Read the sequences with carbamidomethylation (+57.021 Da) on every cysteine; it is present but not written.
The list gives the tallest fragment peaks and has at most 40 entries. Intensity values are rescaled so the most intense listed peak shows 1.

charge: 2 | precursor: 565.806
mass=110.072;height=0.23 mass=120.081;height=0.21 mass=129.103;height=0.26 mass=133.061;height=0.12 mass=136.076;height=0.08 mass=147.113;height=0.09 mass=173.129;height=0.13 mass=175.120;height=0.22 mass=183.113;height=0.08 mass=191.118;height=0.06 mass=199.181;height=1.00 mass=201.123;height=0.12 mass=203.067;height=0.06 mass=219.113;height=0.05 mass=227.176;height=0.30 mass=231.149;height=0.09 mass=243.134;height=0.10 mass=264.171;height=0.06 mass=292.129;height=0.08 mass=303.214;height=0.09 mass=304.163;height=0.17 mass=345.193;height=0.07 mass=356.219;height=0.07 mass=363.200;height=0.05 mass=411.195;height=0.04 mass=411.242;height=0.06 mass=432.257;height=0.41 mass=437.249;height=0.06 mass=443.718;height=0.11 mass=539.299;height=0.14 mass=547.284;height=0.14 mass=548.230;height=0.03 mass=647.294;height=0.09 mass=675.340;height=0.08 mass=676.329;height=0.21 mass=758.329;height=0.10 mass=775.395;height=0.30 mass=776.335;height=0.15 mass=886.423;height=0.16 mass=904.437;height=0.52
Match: LIEVEDERK
Confidence: confident
Mods: none
Monoisotopic mass: 1129.5979 Da
Share of listed intensity explained: 59%
Protein: 40S ribosomal protein S6 (NCU08502, V5INQ2)
Residues: 15-23
Protein's organism: Neurospora crassa
Order not shown by the fragments: none
Assigned peaks:
mass=110.072;height=0.23 [?] mass=120.081;height=0.21 [?] mass=129.103;height=0.26 [y1-18] mass=133.061;height=0.12 [?] mass=136.076;height=0.08 [?] mass=147.113;height=0.09 [y1] mass=173.129;height=0.13 [?] mass=175.120;height=0.22 [?] mass=183.113;height=0.08 [?] mass=191.118;height=0.06 [?] mass=199.181;height=1.00 [a2] mass=201.123;height=0.12 [?] mass=203.067;height=0.06 [?] mass=219.113;height=0.05 [?] mass=227.176;height=0.30 [b2] mass=231.149;height=0.09 [?] mass=243.134;height=0.10 [int. IE] mass=264.171;height=0.06 [?] mass=292.129;height=0.08 [?] mass=303.214;height=0.09 [y2] mass=304.163;height=0.17 [?] mass=345.193;height=0.07 [?] mass=356.219;height=0.07 [b3] mass=363.200;height=0.05 [?] mass=411.195;height=0.04 [?] mass=411.242;height=0.06 [?] mass=432.257;height=0.41 [y3] mass=437.249;height=0.06 [?] mass=443.718;height=0.11 [y7-18^2+] mass=539.299;height=0.14 [?] mass=547.284;height=0.14 [y4] mass=548.230;height=0.03 [?] mass=647.294;height=0.09 [?] mass=675.340;height=0.08 [?] mass=676.329;height=0.21 [y5] mass=758.329;height=0.10 [?] mass=775.395;height=0.30 [y6] mass=776.335;height=0.15 [?] mass=886.423;height=0.16 [y7-18] mass=904.437;height=0.52 [y7]

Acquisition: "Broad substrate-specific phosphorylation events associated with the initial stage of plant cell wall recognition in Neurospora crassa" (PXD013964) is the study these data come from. Sample: Neurospora crassa. Recorded for this sample: strain: FGSC 2489; genotype: wild type; medium: Vogel's salts, pre-grown on 2% sucrose; treatment: D-xylose; dose: 2 mM; time: 2 minute. Digestion: trypsin. The spectra were recorded on Q Exactive.